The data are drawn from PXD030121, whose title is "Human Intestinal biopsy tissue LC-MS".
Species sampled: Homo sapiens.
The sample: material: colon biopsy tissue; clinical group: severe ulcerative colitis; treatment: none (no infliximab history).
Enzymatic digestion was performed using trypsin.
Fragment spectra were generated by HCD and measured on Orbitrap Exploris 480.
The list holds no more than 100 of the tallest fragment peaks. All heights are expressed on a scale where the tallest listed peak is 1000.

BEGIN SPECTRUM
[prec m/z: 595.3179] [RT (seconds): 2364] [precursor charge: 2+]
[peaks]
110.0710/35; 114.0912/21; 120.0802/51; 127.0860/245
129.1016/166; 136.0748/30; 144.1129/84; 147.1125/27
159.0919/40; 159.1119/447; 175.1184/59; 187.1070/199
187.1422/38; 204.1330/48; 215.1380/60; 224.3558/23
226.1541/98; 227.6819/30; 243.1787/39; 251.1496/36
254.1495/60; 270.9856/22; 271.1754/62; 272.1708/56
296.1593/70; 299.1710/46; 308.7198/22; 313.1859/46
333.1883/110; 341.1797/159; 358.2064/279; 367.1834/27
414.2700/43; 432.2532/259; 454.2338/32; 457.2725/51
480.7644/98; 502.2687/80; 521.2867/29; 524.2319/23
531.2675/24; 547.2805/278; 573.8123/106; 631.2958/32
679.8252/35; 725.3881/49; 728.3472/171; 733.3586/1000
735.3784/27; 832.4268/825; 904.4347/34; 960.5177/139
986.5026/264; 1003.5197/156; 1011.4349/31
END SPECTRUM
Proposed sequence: SVK[+43.0058]VWDVGTR - 0.90
Molecular formula: C52H84N16O16
Calculated mass: 1188.6251 Da
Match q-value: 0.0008
Observed mass: 1188.621 Da
Residues whose order the peaks leave open: S1-V2, G8-T9
Interpreted peaks: y1+ 175.1184; y3+ 333.1883; y4+ 432.2532; y5+ 547.2805; y6+ 733.3586; y6++ 367.1834; y7+ 832.4268; y8+ 1003.5197; y8++ 502.2687; b2+ 187.1070; b3+ 358.2064; b4+ 457.2725; y8-NH3+ 986.5026; b3-NH3+ 341.1797; a2+ 159.1119; internal-VK[+43.0058]-CO 243.1787; internal-VK[+43.0058] 271.1754; W immonium 159.0919